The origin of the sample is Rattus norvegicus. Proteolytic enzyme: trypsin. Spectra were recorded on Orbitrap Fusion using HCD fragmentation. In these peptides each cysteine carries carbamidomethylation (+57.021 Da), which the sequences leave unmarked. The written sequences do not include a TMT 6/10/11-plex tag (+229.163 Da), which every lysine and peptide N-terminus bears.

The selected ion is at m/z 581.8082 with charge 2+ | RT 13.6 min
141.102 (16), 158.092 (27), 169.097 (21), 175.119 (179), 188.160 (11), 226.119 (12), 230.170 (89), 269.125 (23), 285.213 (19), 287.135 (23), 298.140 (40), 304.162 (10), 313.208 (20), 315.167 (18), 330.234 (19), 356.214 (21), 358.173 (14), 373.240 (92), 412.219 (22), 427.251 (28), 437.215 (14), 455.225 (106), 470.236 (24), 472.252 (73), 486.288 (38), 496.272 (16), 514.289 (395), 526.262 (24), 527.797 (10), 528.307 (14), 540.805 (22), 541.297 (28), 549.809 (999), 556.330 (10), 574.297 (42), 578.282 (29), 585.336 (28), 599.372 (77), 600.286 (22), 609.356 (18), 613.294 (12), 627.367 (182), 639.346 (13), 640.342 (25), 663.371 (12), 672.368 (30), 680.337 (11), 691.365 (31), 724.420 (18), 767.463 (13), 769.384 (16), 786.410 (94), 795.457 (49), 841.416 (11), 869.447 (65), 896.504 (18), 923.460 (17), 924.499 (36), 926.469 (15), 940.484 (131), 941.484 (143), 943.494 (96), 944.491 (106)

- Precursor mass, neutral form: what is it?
  A neutral mass of 1161.602 Da follows from (m/z − 1.00728) × 2.

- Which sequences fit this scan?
  M[+15.9949]NSLPAER
Assignment confidence: 99%
Other contenders: none in contention

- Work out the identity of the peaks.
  {"549.809": "precursor-CH4SO++", "627.367": "b(4)-CH4SO+", "175.119": "y(1)+", "455.225": "y(4)-NH3+", "786.410": "y(7)+", "230.170": "intact tag", "472.252": "y(4)+", "795.457": "b(6)-CH4SO+", "924.499": "b(7)-CH4SO+", "691.365": "b(4)+", "672.368": "y(6)+", "578.282": "b(3)+", "585.336": "y(5)+", "427.251": "b(2)-CH4SO+", "158.092": "y(1)-NH3+", "287.135": "y(2)-NH3+", "724.420": "b(5)-CH4SO+", "769.384": "y(7)-NH3+", "358.173": "y(3)-NH3+", "663.371": "a(4)+", "304.162": "y(2)+"}

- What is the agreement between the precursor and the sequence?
  Calculated m/z 581.8080 implies an error of +0.3 ppm.

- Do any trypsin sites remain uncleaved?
  Missed cleavages: none.

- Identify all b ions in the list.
  b3 and b4.